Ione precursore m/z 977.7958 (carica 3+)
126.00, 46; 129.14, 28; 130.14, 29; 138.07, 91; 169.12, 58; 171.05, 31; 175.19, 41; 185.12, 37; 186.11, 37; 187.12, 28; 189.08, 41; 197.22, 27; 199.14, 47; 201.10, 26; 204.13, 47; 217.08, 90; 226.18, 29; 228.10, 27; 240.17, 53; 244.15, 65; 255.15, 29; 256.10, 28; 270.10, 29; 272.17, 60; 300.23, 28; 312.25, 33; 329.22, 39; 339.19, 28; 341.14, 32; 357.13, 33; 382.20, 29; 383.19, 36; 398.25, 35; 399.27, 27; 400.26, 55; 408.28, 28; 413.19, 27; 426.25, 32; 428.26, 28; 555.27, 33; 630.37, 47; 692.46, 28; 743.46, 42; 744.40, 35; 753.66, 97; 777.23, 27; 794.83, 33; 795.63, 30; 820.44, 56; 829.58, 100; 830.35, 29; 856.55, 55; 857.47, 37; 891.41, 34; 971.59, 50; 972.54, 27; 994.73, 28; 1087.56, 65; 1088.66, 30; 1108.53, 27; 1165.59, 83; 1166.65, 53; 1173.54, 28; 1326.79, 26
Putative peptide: unidentified

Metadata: Species: Mus musculus. Acquisition instrument: Orbitrap Fusion Lumos. Expect fragment mass errors of up to 0.5 m/z.